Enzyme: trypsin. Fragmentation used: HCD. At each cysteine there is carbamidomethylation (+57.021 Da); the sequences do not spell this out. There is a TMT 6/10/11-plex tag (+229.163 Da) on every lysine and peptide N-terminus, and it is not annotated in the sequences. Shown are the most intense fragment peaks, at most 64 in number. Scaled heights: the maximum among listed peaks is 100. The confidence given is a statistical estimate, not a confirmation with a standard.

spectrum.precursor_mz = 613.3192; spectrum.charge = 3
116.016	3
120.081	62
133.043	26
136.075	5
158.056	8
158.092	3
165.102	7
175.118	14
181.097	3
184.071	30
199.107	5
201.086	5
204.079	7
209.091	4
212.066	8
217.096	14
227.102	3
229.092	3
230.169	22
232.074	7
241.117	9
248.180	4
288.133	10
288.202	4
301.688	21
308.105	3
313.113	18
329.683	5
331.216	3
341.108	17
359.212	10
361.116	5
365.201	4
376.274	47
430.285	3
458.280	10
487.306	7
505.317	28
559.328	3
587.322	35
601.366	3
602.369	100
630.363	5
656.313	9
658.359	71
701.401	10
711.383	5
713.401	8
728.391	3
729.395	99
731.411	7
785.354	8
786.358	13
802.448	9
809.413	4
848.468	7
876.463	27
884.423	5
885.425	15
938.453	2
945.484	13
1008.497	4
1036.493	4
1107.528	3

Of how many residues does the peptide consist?
Residues: 12.

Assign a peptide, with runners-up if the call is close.
EVEAAFCAEPEK (secure)

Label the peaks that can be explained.
120.081 (F immonium) | 133.043 (C(cam) immonium) | 199.107 (int(EP-CO)) | 201.086 (int(EA)) | 204.079 (int(CA-CO)) | 209.091 (int(EP-H2O)) | 227.102 (int(EP)) | 230.169 (whole tag) | 232.074 (int(CA)) | 301.688 (y3²⁺) | 308.105 (int(FC)) | 331.216 (a1) | 359.212 (b1) | 361.116 (int(CAE)) | 376.274 (y1) | 430.285 (a2) | 458.280 (b2) | 487.306 (y2-H2O) | 505.317 (y2) | 559.328 (a3) | 587.322 (b3) | 602.369 (y3) | 630.363 (a4) | 658.359 (b4) | 701.401 (a5) | 711.383 (b5-H2O) | 713.401 (y4-H2O) | 729.395 (b5) | 731.411 (y4) | 802.448 (y5) | 848.468 (a6) | 876.463 (b6) | 1008.497 (a7) | 1036.493 (b7) | 1107.528 (b8)

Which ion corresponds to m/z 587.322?
Peak m/z 587.322 -> b3: the first 3 residues (EVE), charge 1+.

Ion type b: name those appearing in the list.
b1, b2, b3, b4, b5, b6, b7 and b8.

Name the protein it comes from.
YdbS-like PH domain-containing protein (CHLRE_01g025350v5, A0A2K3E6F2), residues 69 to 80.

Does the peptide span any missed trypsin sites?
None were missed.